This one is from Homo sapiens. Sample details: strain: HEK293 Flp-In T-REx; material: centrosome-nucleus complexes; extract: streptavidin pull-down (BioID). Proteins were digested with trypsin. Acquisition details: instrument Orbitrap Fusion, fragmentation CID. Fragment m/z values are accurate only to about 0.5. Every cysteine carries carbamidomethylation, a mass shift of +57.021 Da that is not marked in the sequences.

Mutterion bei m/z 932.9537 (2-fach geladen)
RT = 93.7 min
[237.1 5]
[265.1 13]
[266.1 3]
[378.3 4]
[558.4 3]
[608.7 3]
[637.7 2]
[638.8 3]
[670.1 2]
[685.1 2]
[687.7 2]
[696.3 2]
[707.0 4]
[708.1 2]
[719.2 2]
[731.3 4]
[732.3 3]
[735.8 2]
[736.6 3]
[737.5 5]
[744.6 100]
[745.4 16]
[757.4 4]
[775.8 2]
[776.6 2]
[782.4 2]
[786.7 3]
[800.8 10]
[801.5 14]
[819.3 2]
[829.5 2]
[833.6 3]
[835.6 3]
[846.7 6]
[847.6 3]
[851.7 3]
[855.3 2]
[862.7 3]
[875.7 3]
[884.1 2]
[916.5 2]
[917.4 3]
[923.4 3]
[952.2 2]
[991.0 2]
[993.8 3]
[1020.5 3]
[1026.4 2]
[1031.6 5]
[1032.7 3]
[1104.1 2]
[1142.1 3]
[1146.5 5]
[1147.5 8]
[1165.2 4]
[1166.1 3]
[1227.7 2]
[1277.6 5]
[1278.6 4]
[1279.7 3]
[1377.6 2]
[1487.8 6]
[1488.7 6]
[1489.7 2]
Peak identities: 237.1 a2 | 265.1 b2 | 378.3 b3 | 731.3 y7 | 744.6 y14(2+) | 800.8 y15(2+) | 917.4 y9 | 1031.6 y10 | 1032.7 y10+i | 1146.5 y11 | 1277.6 y12 | 1278.6 y12+i
Candidate: TYIPLMDNADSSPVVDK
Confidence: 99%
PTMs: none
Theoretical neutral mass: 1863.8924 Da
Matched intensity: 47%
Protein: Kinectin (KTN1, Q86UP2)
Position in protein: 232-248
Species: Homo sapiens
Measured neutral mass: 1863.893 Da
Order not fixed by the main ion series: T1-Y2, P4-L5, A9-D10, S11-K17